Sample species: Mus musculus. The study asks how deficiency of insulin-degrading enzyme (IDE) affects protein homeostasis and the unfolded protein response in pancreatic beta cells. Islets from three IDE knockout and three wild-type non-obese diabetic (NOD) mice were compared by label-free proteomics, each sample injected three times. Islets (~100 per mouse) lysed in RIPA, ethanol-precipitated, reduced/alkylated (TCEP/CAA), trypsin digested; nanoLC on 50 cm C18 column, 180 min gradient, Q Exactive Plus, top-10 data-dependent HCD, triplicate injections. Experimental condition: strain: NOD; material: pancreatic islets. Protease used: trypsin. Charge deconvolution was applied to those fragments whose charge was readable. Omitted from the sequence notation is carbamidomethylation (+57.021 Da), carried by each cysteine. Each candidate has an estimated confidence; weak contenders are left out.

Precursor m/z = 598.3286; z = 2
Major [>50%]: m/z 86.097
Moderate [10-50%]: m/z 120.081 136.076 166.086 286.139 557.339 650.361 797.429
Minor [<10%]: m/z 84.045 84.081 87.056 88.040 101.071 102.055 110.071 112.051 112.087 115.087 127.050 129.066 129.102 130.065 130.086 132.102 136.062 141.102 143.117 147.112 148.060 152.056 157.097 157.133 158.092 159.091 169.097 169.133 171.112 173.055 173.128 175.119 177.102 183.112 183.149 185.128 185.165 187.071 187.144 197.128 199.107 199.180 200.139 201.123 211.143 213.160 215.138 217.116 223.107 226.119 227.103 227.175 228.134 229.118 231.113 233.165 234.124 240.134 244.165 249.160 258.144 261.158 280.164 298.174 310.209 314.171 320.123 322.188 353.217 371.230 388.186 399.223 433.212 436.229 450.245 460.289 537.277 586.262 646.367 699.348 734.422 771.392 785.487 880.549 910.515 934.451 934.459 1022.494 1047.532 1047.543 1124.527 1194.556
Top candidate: GDLLFLTNFR
P(correct): 0.99
Explained intensity: 55%; Bonds covered: 8 of 9; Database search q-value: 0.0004; Measured neutral mass: 1194.643 Da; Order not shown by the fragments: G1-D2
Annotated peaks:
- 175.119: y1
- 322.188: y2
- 436.229: y3
- 537.277: y4
- 650.361: y5
- 797.429: y6
- 910.515: y7
- 173.055: b2
- 286.139: b3
- 399.223: b4
- 158.092: y1-NH3
- 258.144: a3
- 371.230: a4
- 187.144: internal LT-CO
- 197.128: internal LT-H2O
- 199.180: internal LL-CO
- 201.123: internal DL-CO
- 215.138: internal LT
- 227.175: internal LL
- 229.118: internal DL
- 233.165: internal LF-CO
- 261.158: internal LF
- 86.097: imm(L/I)
- 87.056: imm(N)
- 88.040: imm(D)
- 112.087: imm(R-NH3)
- 120.081: imm(F)